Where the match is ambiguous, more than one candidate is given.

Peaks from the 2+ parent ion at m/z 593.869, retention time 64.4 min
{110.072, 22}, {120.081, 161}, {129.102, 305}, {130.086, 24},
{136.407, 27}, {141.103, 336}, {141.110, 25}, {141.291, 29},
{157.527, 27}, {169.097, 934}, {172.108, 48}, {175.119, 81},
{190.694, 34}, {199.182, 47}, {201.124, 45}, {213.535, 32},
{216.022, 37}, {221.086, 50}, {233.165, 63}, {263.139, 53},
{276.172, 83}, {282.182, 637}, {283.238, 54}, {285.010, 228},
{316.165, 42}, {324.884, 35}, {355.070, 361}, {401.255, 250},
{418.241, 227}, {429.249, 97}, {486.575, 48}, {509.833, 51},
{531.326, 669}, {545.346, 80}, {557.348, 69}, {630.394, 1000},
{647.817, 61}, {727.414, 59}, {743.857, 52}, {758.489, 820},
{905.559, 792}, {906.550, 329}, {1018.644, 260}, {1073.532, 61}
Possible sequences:
1. PALFKVLSVGR: confident, 99%
Chemical formula: C56H95N15O13; Intensity explained: 75%; Bond coverage: 8 of 10; Protein's organism: Homo sapiens; Neutral mass: 1185.723 Da; Stretches of unproven order: S8-G10
Peak annotations: 175.119: y1 | 418.241: y4 | 531.326: y5 | 630.394: y6 | 758.489: y7 | 905.559: y8 | 1018.644: y9 | 545.346: y10 2+ | 169.097: b2 | 282.182: b3 | 429.249: b4 | 557.348: b5 | 141.103: a2 | 401.255: a4 | 201.124: LS internal | 276.172: FK internal | 120.081: immonium F

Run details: The sample derives from Homo sapiens. Fragment ions were generated by HCD.